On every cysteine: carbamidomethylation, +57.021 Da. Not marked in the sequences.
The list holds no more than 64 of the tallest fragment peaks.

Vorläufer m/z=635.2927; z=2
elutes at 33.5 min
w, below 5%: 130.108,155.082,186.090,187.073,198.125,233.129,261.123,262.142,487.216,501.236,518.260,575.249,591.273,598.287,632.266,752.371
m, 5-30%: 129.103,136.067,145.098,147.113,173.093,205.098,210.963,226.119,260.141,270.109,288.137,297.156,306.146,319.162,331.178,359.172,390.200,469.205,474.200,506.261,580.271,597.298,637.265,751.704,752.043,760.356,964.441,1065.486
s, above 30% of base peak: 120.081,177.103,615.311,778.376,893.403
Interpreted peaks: y1 = 147.11; y2 = 262.14; y3 = 319.16; y4 = 390.20; y5 = 518.26; y6 = 615.31; y7 = 778.38; y8 = 893.40; y9 = 964.44; y10 = 1065.49; b2 = 205.10; b3 = 306.15; y1-H2O = 129.10; y5-NH3 = 501.24; y6-H2O = 597.30; y6-NH3 = 598.29; b3-H2O = 288.14; b4-H2O = 359.17; b5-H2O = 474.20; b6-H2O = 637.27; a2 = 177.10; internal TA-CO = 145.10; internal TA-H2O = 155.08; internal TA = 173.09; internal AD = 187.07; internal PQ-CO = 198.13; internal PQ = 226.12; internal YP-CO = 233.13; internal YP = 261.12; internal PQA = 297.16; internal PQAGD = 469.21; immonium F = 120.08; y1-H2O M+1 = 130.11
Interpretation: GFTADYPQAGDK
Conf.: firm
Theoretical neutral mass: 1268.5673 Da
Precursor mass error: +2.8 ppm
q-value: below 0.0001
Source protein: UvrD-like helicase C-terminal domain-containing protein (BruAb1_1383, Q57CC0)
Location: 238-249
Species: Brucella abortus
Measured neutral mass: 1268.571 Da

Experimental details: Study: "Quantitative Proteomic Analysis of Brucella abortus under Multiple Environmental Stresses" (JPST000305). This sample is of Brucella abortus origin. Sample conditions: strain: 104-M; material: cells. Peptides were generated by digestion with trypsin. MS used: Q Exactive.